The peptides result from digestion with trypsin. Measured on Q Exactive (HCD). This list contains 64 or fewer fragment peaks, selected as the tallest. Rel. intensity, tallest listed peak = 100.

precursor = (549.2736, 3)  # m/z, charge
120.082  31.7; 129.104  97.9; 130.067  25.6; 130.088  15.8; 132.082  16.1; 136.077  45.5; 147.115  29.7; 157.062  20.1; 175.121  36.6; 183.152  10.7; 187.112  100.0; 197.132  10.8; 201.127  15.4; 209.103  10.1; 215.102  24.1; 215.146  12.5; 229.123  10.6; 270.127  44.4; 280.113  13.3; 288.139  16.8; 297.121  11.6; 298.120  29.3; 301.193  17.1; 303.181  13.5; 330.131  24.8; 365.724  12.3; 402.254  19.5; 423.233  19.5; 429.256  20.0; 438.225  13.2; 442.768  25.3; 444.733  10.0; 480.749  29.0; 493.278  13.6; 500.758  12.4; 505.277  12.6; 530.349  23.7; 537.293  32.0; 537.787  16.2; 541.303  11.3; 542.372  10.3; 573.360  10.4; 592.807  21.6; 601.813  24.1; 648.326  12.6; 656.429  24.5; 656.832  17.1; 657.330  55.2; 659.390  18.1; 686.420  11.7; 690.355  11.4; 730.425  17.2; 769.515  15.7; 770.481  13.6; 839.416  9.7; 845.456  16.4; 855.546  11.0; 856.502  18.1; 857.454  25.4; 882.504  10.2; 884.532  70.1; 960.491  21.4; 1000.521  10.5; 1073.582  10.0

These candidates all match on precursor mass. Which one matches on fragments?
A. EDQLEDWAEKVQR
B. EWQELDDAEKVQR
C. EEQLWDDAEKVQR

B

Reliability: 0.99
Identified fragments:
mz,ion
175.121,y(1)
288.139,a(2)
298.120,b(2)-H2O
303.181,y(2)
365.724,y(6)^2+
402.254,y(3)
423.233,y(7)^2+
480.749,y(8)^2+
530.349,y(4)
537.293,y(9)^2+
592.807,y(10)-H2O^2+
601.813,y(10)^2+
656.832,y(11)-H2O^2+
657.330,y(11)-NH3^2+
659.390,y(5)
730.425,y(6)
845.456,y(7)
960.491,y(8)
1073.582,y(9)